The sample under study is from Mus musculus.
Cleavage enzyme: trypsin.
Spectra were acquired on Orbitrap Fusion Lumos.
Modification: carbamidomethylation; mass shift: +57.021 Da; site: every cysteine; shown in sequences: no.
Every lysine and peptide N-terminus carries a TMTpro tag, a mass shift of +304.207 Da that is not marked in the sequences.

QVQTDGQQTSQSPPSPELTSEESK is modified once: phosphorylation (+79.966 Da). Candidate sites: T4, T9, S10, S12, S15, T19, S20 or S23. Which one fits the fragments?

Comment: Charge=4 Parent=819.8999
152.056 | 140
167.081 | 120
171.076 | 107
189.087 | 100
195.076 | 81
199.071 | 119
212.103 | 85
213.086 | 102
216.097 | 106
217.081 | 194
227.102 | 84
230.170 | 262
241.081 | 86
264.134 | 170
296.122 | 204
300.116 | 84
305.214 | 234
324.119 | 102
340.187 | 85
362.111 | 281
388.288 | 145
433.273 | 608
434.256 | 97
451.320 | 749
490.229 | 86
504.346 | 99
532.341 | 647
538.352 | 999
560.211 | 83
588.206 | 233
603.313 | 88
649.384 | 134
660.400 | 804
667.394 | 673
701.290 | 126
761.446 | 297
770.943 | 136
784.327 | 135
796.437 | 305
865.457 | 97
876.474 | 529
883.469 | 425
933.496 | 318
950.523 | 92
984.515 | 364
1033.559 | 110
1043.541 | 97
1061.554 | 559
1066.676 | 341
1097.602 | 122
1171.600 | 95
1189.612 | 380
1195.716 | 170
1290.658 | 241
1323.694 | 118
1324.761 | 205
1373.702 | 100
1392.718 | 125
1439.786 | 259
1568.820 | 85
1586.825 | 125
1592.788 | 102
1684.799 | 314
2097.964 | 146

The modification is placed on S15, which gives QVQTDGQQTSQSPPS[Phospho]PELTSEESK. Placement on S15 fits b12 at 1592.788 and y12 at 1684.799; placement on S12 does not. Looking at y6 at 984.515, y7 at 1097.602 and y9 at 1323.694, the match is with S15, not with T19. The signal assigned to b12 at 1592.788 and y12 at 1684.799 is compatible with S15 and not with S10.

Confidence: probable
Fragment assignments:
mz,ion
451.320,y1 +K
538.352,y2 +S
667.394,y3 +E
796.437,y4 +E
883.469,y5 +S
984.515,y6 +T
1097.602,y7 +L
1323.694,y9 +PE
1684.799,y12 +PPS[Phospho]
433.273,b1 +Q
532.341,b2 +V
660.400,b3 +Q
761.446,b4 +T
876.474,b5 +D
933.496,b6 +G
1061.554,b7 +Q
1189.612,b8 +Q
1290.658,b9 +T
1592.788,b12 +SQS
649.384,y3-H2O
865.457,y5-H2O
1392.718,y10-H3PO4
1586.825,y12-H3PO4
1043.541,b7-H2O
1171.600,b8-H2O
504.346,a2
1033.559,a7
171.076,internal-TS-H2O
189.087,internal-TS
199.071,internal-TD-H2O
216.097,internal-SQ
217.081,internal-TD
227.102,internal-PE
340.187,internal-PEL
362.111,internal-PPS[Phospho]
588.206,internal-PPS[Phospho]PE
701.290,internal-PPS[Phospho]PEL
305.214,tag ion